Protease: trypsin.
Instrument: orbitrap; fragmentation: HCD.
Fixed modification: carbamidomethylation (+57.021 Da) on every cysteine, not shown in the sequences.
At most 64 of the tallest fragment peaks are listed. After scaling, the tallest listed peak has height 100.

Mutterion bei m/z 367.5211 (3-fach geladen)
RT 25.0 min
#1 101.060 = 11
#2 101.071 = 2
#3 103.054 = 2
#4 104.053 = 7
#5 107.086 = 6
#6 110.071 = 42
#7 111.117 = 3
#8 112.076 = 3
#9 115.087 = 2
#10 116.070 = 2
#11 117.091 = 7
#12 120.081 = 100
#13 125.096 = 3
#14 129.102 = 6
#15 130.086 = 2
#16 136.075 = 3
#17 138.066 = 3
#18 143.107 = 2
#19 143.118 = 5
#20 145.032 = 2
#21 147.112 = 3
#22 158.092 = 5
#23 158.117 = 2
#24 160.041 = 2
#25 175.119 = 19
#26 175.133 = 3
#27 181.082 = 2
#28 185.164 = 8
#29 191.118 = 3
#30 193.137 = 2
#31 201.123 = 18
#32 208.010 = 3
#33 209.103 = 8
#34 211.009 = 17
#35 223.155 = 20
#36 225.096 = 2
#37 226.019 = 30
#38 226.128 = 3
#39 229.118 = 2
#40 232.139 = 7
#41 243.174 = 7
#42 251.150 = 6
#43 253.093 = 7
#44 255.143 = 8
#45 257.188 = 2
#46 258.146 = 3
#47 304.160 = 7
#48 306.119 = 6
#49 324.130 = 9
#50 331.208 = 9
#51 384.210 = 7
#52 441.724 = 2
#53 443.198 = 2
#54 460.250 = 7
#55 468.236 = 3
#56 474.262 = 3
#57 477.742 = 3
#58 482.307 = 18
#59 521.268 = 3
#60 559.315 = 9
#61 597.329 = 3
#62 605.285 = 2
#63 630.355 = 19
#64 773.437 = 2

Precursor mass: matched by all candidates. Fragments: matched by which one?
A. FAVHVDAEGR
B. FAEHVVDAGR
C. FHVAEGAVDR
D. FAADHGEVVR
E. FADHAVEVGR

E: FADHAVEVGR.

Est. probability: 99%
Labelled peaks:
m/z 110.071: imm H
m/z 120.081: imm F
m/z 158.092: y1-NH3
m/z 175.119: y1
m/z 191.118: a2
m/z 201.123: internal VE-CO
m/z 209.103: internal HA
m/z 225.096: internal DH-CO
m/z 229.118: internal VE
m/z 232.139: y2
m/z 253.093: internal DH
m/z 324.130: internal ADH
m/z 331.208: y3
m/z 384.210: y7^2
m/z 441.724: y8^2
m/z 460.250: y4
m/z 468.236: y9-H2O^2
m/z 559.315: y5
m/z 630.355: y6